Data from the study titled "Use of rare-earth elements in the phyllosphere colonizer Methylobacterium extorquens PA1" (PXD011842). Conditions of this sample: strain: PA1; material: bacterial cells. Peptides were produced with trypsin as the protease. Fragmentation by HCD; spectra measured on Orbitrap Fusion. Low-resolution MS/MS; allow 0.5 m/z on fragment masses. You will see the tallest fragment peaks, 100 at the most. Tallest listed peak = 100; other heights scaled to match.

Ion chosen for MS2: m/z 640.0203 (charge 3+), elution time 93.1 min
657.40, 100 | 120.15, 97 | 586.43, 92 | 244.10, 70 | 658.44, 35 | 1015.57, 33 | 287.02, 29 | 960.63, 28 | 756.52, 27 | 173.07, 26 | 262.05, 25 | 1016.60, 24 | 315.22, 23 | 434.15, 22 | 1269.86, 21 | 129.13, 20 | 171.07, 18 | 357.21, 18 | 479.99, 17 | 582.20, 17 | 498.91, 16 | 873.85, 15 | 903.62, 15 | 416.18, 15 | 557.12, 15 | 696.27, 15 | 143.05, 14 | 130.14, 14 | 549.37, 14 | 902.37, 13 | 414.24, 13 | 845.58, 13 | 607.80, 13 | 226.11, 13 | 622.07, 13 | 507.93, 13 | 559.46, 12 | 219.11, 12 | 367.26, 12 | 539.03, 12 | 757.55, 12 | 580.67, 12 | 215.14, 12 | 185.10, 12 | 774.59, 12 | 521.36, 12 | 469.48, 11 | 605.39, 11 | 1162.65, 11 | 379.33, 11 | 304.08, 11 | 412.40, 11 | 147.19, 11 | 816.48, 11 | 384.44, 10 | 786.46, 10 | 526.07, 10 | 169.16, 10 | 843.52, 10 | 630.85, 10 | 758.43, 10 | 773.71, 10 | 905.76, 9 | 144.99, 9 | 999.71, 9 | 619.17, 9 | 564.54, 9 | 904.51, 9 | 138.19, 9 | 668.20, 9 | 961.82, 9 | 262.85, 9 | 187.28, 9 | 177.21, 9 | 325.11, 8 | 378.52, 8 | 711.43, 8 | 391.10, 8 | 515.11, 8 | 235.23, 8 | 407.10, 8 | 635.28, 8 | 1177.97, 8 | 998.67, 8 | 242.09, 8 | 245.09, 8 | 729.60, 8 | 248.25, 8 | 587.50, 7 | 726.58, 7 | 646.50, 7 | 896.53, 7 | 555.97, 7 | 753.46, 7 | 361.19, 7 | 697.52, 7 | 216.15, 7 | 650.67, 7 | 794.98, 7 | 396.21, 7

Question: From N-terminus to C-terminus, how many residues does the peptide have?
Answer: Residue count: 18.

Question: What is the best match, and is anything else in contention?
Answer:
1. (carb)-ENFSKPVIGFVAGLTAPK [fairly high, 90%]

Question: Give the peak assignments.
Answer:
  120.15 F immonium
  129.13 y1-H2O+
  144.99 a1+
  147.19 y1+
  173.07 b1+
  244.10 y2+
  287.02 b2+
  315.22 y3+
  416.18 y4+ or b3-H2O+
  434.15 b3+
  479.99 b8++
  521.36 b4+
  582.20 b10++
  586.43 y6+
  587.50 y6+ iso1
  635.28 y13++
  657.40 y7+
  658.44 y7+ iso1
  756.52 y8+
  757.55 y8+ iso1
  816.48 y16++
  845.58 b7+
  873.85 y17++
  903.62 y9+
  904.51 y9+ iso1
  960.63 y10+
  961.82 y10+ iso1
  1015.57 b9+
  1016.60 b9+ iso1
  1162.65 b10+
  1269.86 y13+

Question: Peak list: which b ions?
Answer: b1, b2, b3, b4, b7, b8, b9 and b10.

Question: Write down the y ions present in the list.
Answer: y1, y2, y3, y6, y7, y8, y9, y10, y13, y16 and y17.

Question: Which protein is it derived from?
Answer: Succinate--CoA ligase [ADP-forming] subunit alpha (mtkB, A0A1S1P988), residues 228 to 245.

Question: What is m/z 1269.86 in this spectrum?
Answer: The peak at m/z 1269.86 belongs to y13+, i.e. the last 13 residues (PVIGFVAGLTAPK), charge 1+.